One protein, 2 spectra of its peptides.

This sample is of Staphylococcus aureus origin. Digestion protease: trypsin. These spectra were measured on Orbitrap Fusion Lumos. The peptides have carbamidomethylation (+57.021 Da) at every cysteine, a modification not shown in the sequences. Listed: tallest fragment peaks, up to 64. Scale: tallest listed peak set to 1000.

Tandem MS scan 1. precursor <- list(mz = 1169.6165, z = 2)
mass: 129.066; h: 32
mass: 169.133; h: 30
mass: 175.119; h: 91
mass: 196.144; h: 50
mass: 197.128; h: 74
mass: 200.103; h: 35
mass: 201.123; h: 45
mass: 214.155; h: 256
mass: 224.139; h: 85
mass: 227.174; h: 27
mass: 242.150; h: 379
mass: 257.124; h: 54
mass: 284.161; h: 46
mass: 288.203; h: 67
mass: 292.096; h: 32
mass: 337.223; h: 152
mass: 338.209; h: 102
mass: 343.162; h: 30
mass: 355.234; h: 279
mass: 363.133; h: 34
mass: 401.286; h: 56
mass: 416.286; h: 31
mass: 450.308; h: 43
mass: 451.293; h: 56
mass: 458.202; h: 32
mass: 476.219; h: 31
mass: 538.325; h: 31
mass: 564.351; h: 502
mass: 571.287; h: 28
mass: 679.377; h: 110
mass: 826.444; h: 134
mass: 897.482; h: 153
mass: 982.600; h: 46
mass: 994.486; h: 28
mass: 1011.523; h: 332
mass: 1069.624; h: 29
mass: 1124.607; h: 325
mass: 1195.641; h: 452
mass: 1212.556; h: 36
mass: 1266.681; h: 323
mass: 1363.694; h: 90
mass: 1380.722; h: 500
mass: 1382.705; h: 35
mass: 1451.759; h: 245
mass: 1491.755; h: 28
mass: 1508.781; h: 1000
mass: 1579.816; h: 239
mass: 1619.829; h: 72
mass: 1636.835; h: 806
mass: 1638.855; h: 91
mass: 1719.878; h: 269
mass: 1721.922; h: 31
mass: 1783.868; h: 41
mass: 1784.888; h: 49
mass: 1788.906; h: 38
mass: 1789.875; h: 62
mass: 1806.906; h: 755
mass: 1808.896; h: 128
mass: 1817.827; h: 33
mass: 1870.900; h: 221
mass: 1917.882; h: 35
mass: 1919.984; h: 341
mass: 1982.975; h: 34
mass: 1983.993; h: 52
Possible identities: {"QIIISM[Oxidation]GAGANAALNAFDYIIR": "secure"}
Peak annotations: internal GA = 129.066 | y1 = 175.119 | internal AGA = 200.103 | internal IS = 201.123 | a2 = 214.155 | b2-H2O = 224.139 | internal II = 227.174 | b2 = 242.150 | internal ANA = 257.124 | y2 = 288.203 | internal SM[Oxidation]G = 292.096 | b3-H2O = 337.223 | b3-NH3 = 338.209 | b3 = 355.234 | internal SM[Oxidation]GA = 363.133 | y3 = 401.286 | b4-H2O = 450.308 | b4-NH3 = 451.293 | b5-NH3 = 538.325 | y4 = 564.351 | y5 = 679.377 | y6 = 826.444 | y7 = 897.482 | y8 = 1011.523 | y9 = 1124.607 | y10 = 1195.641 | y11 = 1266.681 | y12-NH3 = 1363.694 | y12 = 1380.722 | y13 = 1451.759 | y14-NH3 = 1491.755 | y14 = 1508.781 | y15 = 1579.816 | y16 = 1636.835 | y17-CH4SO = 1719.878 | y17 = 1783.868 | y18-CH4SO = 1806.906 | y18 = 1870.900 | y19-CH4SO = 1919.984 | y19 = 1983.993

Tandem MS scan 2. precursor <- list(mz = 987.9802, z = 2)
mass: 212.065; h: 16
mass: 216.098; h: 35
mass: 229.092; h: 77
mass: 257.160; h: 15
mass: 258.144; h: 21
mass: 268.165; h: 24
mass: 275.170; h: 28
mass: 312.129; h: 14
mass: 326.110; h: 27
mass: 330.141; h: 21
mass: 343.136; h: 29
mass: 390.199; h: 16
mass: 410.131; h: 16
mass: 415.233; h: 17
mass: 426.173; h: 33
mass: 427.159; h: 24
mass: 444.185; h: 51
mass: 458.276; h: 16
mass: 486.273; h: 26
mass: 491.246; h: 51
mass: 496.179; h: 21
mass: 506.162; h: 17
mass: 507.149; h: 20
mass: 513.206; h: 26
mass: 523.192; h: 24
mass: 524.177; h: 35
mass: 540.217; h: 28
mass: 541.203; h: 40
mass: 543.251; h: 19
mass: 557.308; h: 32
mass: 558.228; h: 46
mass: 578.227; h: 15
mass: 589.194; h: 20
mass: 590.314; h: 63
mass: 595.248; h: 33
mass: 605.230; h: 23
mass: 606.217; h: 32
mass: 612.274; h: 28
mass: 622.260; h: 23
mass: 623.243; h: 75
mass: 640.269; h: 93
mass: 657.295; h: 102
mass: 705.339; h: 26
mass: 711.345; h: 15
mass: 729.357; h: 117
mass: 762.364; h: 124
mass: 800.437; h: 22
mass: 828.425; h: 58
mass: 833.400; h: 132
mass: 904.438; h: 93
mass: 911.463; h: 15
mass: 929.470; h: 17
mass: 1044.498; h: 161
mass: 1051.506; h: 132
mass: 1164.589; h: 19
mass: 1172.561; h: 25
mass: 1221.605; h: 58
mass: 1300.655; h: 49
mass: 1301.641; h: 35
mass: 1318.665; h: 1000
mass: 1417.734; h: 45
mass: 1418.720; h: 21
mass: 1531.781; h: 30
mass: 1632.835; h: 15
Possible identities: {"NNNTNVPGIFAAGDVTDQK": "secure"}
Peak annotations: b2-NH3 = 212.065 | internal NT = 216.098 | b2 = 229.092 | y2-H2O = 257.160 | y2-NH3 = 258.144 | internal PGI = 268.165 | y2 = 275.170 | internal NNT-H2O = 312.129 | b3-NH3 = 326.110 | internal NNT = 330.141 | b3 = 343.136 | y3 = 390.199 | internal PGIF = 415.233 | b4-H2O = 426.173 | b4-NH3 = 427.159 | b4 = 444.185 | internal PGIFA = 486.273 | y4 = 491.246 | b5-H2O = 540.217 | b5-NH3 = 541.203 | internal PGIFAA = 557.308 | b5 = 558.228 | y5 = 590.314 | b6-NH3 = 640.269 | b6 = 657.295 | y6 = 705.339 | y7 = 762.364 | y8 = 833.400 | y9 = 904.438 | y10 = 1051.506 | y11 = 1164.589 | y12 = 1221.605 | y13-H2O = 1300.655 | y13-NH3 = 1301.641 | y13 = 1318.665 | y14 = 1417.734 | y15 = 1531.781 | y16 = 1632.835

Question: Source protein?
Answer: Alkyl hydroperoxide reductase subunit F (ahpF, P66012).

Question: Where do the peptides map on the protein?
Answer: NNNTNVPGIFAAGDVTDQK (464-482), QIIISMGAGANAALNAFDYIIR (485-506).

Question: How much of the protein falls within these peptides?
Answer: 41 out of 507 residues (8%).